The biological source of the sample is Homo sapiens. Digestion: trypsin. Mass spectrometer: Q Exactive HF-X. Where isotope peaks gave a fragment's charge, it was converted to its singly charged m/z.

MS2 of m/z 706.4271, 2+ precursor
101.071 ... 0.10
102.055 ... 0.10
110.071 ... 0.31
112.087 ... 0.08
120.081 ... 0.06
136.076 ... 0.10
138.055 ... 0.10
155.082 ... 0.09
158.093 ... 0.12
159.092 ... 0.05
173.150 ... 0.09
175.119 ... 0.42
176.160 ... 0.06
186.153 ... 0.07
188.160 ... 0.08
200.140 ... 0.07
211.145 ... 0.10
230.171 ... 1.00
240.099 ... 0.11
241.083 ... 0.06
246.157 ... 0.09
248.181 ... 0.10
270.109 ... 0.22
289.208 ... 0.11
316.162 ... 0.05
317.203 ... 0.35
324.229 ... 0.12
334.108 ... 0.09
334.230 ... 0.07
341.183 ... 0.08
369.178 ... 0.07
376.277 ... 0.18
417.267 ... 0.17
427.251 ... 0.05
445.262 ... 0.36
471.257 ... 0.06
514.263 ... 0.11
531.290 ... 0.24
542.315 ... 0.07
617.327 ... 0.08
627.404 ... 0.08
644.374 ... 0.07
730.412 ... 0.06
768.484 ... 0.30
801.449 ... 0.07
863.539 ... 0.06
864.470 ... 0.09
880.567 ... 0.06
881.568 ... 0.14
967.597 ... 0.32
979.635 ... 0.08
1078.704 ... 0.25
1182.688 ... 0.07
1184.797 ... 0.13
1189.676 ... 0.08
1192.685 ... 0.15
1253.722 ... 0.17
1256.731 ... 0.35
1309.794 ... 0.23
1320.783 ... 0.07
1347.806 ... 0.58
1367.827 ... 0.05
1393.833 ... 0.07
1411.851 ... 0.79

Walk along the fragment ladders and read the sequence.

The precursor's neutral mass is 1410.840 Da, given m/z 706.4271 and charge 2+.

y ions read from the C-terminal end; the starting point is water plus a proton (19.018):
y1 175.119: +156.101 = R
y ion 531.290: +356.171 = a stretch that the mass alone does not identify
y ion 644.374: +113.084 = L/I
y ion 967.597: +323.223 = a stretch that the mass alone does not identify
Step from the final y ion to the whole peptide (MH+): 444.25 = perhaps N + T, or Q + S, after taking off the terminal +229.16 (order unknown)

Stepping through the b ions from the N-terminus, beginning from a proton (1.007):
b1 317.203: +316.196 = S with the terminal +229.16
b2 445.262: +128.059 = Q
b3 542.315: +97.053 = P
b5 768.484: +226.169 = possibly L/I + L/I
b6 881.568: +113.084 = L/I

Putting the steps together: [+229.1629]-SQP(226.169 Da)L(356.171 Da)R. This is not a full sequence. Leu and Ile weigh the same, so both are written L.

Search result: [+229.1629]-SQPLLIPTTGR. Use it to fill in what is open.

LL accounts for the 226.169 gap (calc. 226.168).
PTTG accounts for the 356.171 gap (calc. 356.170).
Total: 1410.840 Da calculated, 1410.840 Da from the precursor.

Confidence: 99%
Annotation: 101.07: imm Q; 112.09: imm R-17; 158.09: y1-17; 175.12: y1; 230.17: whole tag; 289.21: a1; 316.16: y3-17; 317.20: b1; 324.23: internal PLL; 417.27: a2; 427.25: b2-18; 445.26: b2; 514.26: y5-17; 531.29: y5; 542.32: b3; 644.37: y6; 768.48: b5; 881.57: b6; 967.60: y9; 1411.85: p